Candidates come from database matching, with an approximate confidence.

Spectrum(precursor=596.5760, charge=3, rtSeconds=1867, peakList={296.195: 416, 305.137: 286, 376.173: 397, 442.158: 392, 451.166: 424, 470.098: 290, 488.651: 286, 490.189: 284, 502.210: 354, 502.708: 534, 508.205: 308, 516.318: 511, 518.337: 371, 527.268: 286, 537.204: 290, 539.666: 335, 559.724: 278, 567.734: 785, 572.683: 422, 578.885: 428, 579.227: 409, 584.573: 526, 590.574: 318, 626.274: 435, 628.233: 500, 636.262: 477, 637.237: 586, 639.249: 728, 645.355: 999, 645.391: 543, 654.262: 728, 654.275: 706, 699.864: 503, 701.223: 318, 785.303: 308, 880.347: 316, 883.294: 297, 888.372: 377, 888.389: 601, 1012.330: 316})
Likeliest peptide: QAHGMEMDY(ph)EEVIR, very likely
Calculated mass: 1786.7056 Da; Backbone bonds with an ion: 6 of 13; Residues the ladder does not order: Q1-E6, V12-R14
Assigned peaks: 376.173 is b4-H2O; 442.158 is b8-NH3^2; 502.210 is y7^2; 508.205 is b5-NH3; 516.318 is y4; 567.734 is y8^2; 590.574 is p-H2O^3; 626.274 is a6; 636.262 is b6-H2O; 637.237 is b6-NH3; 645.355 is y5; 654.262 is b6; 701.223 is b11^2; 785.303 is b7; 883.294 is b8-NH3; 888.389 is y6

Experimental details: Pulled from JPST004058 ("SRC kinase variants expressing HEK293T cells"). Organism: Homo sapiens. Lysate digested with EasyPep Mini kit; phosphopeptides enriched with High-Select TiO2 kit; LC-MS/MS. The sample: strain: HEK293T; material: cell lysate; extract: TiO2 phosphopeptide enrichment. Proteolysis was carried out with trypsin.